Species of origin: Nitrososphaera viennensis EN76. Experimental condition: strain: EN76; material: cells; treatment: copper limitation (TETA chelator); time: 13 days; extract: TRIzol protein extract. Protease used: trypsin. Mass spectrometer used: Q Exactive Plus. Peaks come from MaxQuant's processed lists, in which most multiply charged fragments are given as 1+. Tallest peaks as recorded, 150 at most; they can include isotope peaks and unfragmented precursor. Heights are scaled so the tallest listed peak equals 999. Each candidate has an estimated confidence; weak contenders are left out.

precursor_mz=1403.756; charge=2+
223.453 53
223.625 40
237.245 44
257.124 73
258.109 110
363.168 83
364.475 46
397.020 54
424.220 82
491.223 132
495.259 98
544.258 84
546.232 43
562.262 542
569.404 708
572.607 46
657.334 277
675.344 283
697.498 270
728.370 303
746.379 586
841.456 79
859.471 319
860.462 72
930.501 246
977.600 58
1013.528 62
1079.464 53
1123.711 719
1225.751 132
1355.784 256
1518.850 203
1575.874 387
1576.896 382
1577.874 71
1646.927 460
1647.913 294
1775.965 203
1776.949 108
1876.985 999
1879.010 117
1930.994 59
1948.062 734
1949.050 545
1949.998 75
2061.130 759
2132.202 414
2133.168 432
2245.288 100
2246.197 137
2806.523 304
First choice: SFQQALALATEAGYMTPETVKPLLVK, 99%
Theoretical neutral mass: 2805.4987 Da
From protein: Large ribosomal subunit protein uL10 (rpl10p, A0A060HH77)
Precursor neutral mass: 2805.497 Da
Order taken from the database: S1-Q3, M15-T16, P17-V20, P22-K26
Fragment annotation: 257.124 int. QQ, 258.109 int. EAG, 363.168 b3, 491.223 b4, 544.258 b5-18, 562.262 b5, 569.404 y5, 657.334 b6-18, 675.344 b6, 697.498 y6, 728.370 b7-18, 746.379 b7, 841.456 b8-18, 859.471 b8, 930.501 b9, 1013.528 b10-18, 1123.711 y10, 1355.784 y12, 1518.850 y13, 1575.874 y14, 1646.927 y15, 1775.965 y16, 1876.985 y17, 1930.994 y18-17, 1948.062 y18, 1949.050 y18 M+1, 2061.130 y19, 2132.202 y20, 2245.288 y21, 2806.523 precursor